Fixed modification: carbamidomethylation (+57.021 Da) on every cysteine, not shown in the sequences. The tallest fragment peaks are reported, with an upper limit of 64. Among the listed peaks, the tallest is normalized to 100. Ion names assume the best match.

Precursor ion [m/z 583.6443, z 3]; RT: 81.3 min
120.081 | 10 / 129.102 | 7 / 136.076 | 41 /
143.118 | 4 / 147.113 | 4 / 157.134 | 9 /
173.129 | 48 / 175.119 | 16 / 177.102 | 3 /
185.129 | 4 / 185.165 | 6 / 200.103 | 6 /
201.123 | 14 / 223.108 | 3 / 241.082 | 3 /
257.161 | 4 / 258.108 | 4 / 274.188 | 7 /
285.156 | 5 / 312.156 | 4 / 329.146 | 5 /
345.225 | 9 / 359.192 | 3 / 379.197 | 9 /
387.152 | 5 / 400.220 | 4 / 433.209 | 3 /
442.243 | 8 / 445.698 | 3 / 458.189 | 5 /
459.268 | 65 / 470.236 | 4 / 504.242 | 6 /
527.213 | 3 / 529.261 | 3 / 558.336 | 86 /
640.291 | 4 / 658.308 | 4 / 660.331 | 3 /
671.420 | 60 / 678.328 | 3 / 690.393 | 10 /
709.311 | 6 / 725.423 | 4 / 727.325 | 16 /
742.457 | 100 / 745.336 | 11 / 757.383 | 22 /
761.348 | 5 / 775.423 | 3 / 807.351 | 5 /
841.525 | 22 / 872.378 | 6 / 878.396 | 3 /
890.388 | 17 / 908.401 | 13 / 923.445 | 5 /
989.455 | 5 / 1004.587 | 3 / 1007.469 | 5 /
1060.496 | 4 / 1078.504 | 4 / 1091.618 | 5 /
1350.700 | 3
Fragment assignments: 136.08 imm(Y); 157.13 int(AL-CO); 173.13 a_2; 175.12 y_1; 185.13 int(AL); 200.10 int(AQ); 201.12 b_2; 257.16 y_2-NH3; 258.11 int(QE); 274.19 y_2; 285.16 int(VNA); 329.15 int(AQE); 345.23 y_3; 387.15 int(QEE); 400.22 b_4; 442.24 y_4-NH3; 458.19 int(AQEE); 459.27 y_4; 529.26 b_5; 558.34 y_5; 640.29 b_6-H2O; 658.31 b_6; 671.42 y_6; 727.33 b_7-H2O; 742.46 y_7; 745.34 b_7; 841.53 y_8; 890.39 b_8-H2O; 908.40 b_8; 989.46 b_9-H2O; 1004.59 y_9; 1007.47 b_9; 1060.50 b_10-H2O; 1078.50 b_10; 1091.62 y_10
Candidate peptides:
1. TVAQEESYVALVNAVR	confident
Mods: none | Calculated mass: 1747.9105 Da | Precursor error: +0.3 ppm | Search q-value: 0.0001 | Species: Pisum sativum | Observed mass: 1747.911 Da

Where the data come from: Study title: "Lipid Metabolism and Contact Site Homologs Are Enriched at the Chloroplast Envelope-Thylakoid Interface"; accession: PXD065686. The sample was sourced from Lathyrus oleraceus. Sample details: material: chloroplast membrane fraction; extract: sucrose gradient membrane fraction, in-gel tryptic digest. Peptides were produced with trypsin as the protease. The measurements were made on Orbitrap Eclipse.